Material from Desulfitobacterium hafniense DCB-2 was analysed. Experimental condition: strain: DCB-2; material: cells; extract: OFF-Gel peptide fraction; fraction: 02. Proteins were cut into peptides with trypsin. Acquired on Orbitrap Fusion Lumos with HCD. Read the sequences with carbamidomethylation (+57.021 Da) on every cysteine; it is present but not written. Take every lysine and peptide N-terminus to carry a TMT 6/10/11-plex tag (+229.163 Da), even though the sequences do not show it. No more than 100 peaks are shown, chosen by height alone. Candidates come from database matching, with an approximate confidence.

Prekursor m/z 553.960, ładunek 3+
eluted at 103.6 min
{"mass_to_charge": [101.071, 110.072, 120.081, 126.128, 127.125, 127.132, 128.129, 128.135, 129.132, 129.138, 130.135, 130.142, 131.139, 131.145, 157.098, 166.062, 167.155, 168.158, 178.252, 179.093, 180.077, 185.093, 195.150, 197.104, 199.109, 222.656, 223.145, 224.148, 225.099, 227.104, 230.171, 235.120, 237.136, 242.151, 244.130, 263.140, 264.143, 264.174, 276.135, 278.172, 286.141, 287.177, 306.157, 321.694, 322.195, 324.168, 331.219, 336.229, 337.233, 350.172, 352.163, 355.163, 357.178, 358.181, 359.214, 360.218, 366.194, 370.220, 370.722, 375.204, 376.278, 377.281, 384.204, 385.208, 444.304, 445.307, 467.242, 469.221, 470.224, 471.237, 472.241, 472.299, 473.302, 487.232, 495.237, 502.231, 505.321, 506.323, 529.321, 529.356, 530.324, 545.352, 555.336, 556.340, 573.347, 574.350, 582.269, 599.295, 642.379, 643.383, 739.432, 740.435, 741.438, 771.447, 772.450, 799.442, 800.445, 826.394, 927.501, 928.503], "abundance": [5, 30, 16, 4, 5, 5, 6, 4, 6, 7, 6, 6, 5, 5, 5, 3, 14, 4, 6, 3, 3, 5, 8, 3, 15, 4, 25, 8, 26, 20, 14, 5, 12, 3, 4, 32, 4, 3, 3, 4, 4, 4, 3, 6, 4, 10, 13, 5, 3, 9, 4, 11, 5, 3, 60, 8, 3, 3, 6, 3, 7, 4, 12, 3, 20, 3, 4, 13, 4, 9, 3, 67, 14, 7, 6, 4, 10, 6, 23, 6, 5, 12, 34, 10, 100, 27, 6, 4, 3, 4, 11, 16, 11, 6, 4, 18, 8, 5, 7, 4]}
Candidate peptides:
* EITPEQFVHSPF [very high]
Formula: C75[13C]4H115N16[15N]O22
Explained intensity: 69%
Bonds covered: 8 of 11
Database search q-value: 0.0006
Protein's organism: Desulfitobacterium hafniense
Measured neutral mass: 1658.858 Da
Peak annotations: 263.140 [y2]; 350.172 [y3]; 487.232 [y4]; 359.214 [b1]; 472.299 [b2]; 573.347 [b3]; 799.442 [b5]; 927.501 [b6]; 469.221 [y4-H2O]; 331.219 [a1]; 444.304 [a2]; 545.352 [a3]; 771.447 [a5]; 157.098 [int(SP-CO)]; 185.093 [int(SP)]; 197.104 [int(HS-CO)]; 199.109 [int(TP)]; 225.099 [int(HS)]; 227.104 [int(PE)]; 237.136 [int(VH)]; 276.135 [int(QF)]; 306.157 [int(VHS-H2O)]; 324.168 [int(VHS)]; 355.163 [int(PEQ)]; 375.204 [int(QFV)]; 384.204 [int(FVH)]; 471.237 [int(FVHS)]; 502.231 [int(PEQF)]; 101.071 [immonium Q]; 110.072 [immonium H]; 120.081 [immonium F]; 230.171 [intact tag]; 126.128 [reporter]; 127.125 [reporter]; 127.132 [reporter]; 128.129 [reporter]; 128.135 [reporter]; 129.132 [reporter]; 129.138 [reporter]; 130.135 [reporter]; 130.142 [reporter]; 131.139 [reporter]; 131.145 [reporter]; 264.143 [y2 13C]; 360.218 [b1 13C]; 385.208 [int(FVH) 13C]; 445.307 [a2 13C]; 470.224 [y4-H2O 13C]; 472.241 [int(FVHS) 13C]; 473.302 [b2 13C]; 574.350 [b3 13C]; 772.450 [a5 13C]; 800.445 [b5 13C]; 928.503 [b6 13C]